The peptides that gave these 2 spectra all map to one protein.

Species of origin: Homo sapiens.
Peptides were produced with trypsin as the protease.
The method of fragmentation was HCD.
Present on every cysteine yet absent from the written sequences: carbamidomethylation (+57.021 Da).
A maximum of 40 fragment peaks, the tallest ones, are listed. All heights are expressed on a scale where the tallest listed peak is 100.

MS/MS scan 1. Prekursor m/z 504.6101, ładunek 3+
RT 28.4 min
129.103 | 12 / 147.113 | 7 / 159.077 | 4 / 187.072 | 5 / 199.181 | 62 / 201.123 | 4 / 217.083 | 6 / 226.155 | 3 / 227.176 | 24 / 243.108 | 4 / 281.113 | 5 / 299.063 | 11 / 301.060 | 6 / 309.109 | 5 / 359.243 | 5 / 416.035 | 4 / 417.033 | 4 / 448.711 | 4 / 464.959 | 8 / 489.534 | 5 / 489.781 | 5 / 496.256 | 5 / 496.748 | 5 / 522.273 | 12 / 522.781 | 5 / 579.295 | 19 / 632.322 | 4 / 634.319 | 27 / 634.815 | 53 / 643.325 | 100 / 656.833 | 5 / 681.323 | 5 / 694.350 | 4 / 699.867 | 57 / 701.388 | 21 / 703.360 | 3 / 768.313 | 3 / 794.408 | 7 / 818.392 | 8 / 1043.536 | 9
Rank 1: LLQNPKDAEEQVK, very high
Assignments:
147.11,y1
632.32,y5
703.36,y6
818.39,y7
1043.54,y9
522.27,y9++
579.30,y10++
643.33,y11++
699.87,y12++
227.18,b2
129.10,y1-H2O
634.32,y11-H2O++
634.82,y11-NH3++
199.18,a2
159.08,int(DA-CO)
187.07,int(DA)
226.16,int(PK)
243.11,int(QN)

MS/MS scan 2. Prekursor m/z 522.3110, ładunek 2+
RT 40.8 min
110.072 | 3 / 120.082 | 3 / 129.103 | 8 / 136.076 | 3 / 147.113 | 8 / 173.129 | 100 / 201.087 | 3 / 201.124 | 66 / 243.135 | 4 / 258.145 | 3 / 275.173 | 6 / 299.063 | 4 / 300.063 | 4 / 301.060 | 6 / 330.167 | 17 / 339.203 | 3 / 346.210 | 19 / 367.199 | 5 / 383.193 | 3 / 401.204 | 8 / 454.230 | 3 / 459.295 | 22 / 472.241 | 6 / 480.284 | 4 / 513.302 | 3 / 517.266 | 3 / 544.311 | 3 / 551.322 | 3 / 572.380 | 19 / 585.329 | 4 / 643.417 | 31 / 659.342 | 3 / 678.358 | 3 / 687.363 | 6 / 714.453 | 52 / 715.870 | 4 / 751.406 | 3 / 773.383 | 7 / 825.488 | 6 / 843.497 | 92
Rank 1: SLQ[+0.9840]AALLAQK, very high
Assignments:
147.11,y1
275.17,y2
346.21,y3
459.30,y4
572.38,y5
643.42,y6
714.45,y7
843.50,y8
201.12,b2
330.17,b3
401.20,b4
472.24,b5
585.33,b6
129.10,y1-H2O
258.15,y2-NH3
383.19,b4-H2O
454.23,b5-H2O
173.13,a2
513.30,prec-H2O++
201.09,int(Q[+0.9840]A)
243.14,int(LQ[+0.9840])

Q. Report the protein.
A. Adenylate kinase 8 (AK8, Q96MA6).

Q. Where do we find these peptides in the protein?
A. SLQAALLAQK (282-291), LLQNPKDAEEQVK (418-430).

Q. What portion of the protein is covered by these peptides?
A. The peptides include 23 of the 479 residues of the protein (5%).